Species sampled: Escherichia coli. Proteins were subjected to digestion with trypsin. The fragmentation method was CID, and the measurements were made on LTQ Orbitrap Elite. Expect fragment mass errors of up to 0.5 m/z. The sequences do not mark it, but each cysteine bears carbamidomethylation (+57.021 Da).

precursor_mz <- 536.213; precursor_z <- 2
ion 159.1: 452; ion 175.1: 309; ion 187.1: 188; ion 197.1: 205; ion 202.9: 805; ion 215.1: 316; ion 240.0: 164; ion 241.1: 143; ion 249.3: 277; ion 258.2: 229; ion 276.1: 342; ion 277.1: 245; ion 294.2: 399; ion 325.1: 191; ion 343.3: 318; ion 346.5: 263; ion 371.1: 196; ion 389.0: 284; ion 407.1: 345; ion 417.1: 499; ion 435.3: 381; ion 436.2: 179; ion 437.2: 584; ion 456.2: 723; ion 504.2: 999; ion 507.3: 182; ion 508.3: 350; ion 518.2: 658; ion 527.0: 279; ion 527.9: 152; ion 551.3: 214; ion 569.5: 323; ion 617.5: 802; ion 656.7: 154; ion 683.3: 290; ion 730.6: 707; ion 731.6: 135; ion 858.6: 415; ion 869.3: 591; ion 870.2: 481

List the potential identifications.
SDWM[+15.9949]EMEK
Match confidence: 0.90
Other candidates: SDWMEM[+15.9949]EK (confidence 0.10)
The doubt is over which residue is modified.

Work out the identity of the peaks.
imm(W) 159.1
a2 175.1
b2 202.9
y2 276.1
b3-H2O 371.1
b3 389.0
y3 407.1
y6 2+ 435.3
p-H2O 2+ 527.0
y5 683.3
y6 869.3

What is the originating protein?
Peptide chain release factor 3 (prfC, P0A7I6), residues 57 to 64.

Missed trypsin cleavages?
Missed cleavages: none.

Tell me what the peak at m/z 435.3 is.
m/z 435.3 is y6 2+: the last 6 residues (WMEMEK), charge 2+.